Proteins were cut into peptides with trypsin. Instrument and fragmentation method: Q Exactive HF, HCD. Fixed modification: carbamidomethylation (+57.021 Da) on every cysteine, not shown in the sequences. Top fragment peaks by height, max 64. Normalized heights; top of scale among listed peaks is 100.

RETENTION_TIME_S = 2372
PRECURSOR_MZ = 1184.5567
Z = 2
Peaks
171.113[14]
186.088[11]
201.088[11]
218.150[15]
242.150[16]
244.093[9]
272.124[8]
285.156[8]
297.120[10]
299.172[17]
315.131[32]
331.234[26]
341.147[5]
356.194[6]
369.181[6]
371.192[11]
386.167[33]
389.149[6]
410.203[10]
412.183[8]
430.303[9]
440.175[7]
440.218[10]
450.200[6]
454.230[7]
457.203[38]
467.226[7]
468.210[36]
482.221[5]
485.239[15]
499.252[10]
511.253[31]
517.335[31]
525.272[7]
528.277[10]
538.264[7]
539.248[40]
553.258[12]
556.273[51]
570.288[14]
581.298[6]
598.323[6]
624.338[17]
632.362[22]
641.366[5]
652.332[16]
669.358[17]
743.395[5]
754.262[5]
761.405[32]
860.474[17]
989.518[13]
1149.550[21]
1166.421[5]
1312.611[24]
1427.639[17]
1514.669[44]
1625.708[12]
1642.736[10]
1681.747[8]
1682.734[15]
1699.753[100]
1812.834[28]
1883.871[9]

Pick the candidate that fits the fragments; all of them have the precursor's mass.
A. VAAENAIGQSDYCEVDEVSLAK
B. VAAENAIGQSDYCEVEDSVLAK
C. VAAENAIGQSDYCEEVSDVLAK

It is B, VAAENAIGQSDYCEVEDSVLAK. The b and y ions that match come to 20 for A, 22 for B and 20 for C.

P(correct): 99%
Matched peaks: y2 (218.150); y3 (331.234); y4 (430.303); y5 (517.335); y6 (632.362); y7 (761.405); y8 (860.474); y9 (989.518); y10 (1149.550); y11 (1312.611); y12 (1427.639); y13 (1514.669); y14 (1642.736); y15 (1699.753); y16 (1812.834); y17 (1883.871); b2 (171.113); b3 (242.150); b4 (371.192); b5 (485.239); b6 (556.273); b7 (669.358); y7-18 (743.395); y14-17 (1625.708); y15-18 (1681.747); y15-17 (1682.734); b5-18 (467.226); b5-17 (468.210); b6-18 (538.264); b6-17 (539.248); b7-17 (652.332); a6 (528.277); a7 (641.366); internal NA (186.088); internal AE (201.088); internal EN (244.093); internal AAE (272.124); internal AEN-18 (297.120); internal NAI (299.172); internal AEN (315.131); internal NAIG (356.194); internal AAEN (386.167); internal CEV (389.149)